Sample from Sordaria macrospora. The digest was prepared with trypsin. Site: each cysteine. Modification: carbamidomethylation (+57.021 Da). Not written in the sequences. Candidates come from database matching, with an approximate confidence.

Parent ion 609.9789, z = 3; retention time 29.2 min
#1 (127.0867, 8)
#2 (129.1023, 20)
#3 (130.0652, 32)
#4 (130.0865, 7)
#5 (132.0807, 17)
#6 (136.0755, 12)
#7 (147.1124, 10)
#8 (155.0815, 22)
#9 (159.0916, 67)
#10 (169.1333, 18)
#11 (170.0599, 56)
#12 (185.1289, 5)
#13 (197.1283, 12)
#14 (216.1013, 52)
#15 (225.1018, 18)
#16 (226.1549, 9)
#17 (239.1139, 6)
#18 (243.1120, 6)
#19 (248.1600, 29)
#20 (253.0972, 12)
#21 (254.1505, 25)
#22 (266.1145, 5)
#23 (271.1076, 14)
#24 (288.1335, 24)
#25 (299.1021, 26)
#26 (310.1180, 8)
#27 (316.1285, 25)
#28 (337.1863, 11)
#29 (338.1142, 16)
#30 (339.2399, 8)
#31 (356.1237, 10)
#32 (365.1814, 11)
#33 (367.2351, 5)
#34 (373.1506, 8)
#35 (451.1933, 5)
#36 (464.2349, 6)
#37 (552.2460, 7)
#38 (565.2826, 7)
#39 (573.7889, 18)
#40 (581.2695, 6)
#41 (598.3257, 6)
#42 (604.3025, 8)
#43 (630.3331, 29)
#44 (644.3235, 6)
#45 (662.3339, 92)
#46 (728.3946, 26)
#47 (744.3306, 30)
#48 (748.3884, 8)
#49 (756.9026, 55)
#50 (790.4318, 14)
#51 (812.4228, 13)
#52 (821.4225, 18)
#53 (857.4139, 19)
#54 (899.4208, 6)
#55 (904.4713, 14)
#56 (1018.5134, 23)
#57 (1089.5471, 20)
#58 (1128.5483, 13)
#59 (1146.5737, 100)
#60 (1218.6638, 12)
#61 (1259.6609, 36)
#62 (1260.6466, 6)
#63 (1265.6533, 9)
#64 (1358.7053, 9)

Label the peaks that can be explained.
| m/z | ion |
|---|---|
| 147.1124 | y1 |
| 248.1600 | y2 |
| 464.2349 | y4 |
| 565.2826 | y5 |
| 662.3339 | y6 |
| 790.4318 | y7 |
| 904.4713 | y8 |
| 1018.5134 | y9 |
| 1089.5471 | y10 |
| 1146.5737 | y11 |
| 573.7889 | y11^2 |
| 1259.6609 | y12 |
| 630.3331 | y12^2 |
| 728.3946 | y14^2 |
| 756.9026 | y15^2 |
| 821.4225 | y16^2 |
| 316.1285 | b2 |
| 373.1506 | b3 |
| 129.1023 | y1-18 |
| 130.0865 | y1-17 |
| 644.3235 | y6-18 |
| 748.3884 | y15-17^2 |
| 812.4228 | y16-18^2 |
| 288.1335 | a2 |
| 604.3025 | prec-17^3 |
| 127.0867 | int(GP-28) |
| 155.0815 | int(GP) |
| 169.1333 | int(PV-28) |
| 197.1283 | int(PV) |
| 226.1549 | int(KP) |
| 254.1505 | int(GPV) |
| 367.2351 | int(GPVL) |
| 159.0916 | Imm-W |

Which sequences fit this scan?
WEGPVLGANNKPTSETK
ID confidence: 99%

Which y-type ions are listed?
y1, y2, y4, y5, y6, y7, y8, y9, y10, y11, y12, y14, y15 and y16.

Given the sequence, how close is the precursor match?
Taking 609.9794 as the calculated m/z, the error equals -0.8 ppm.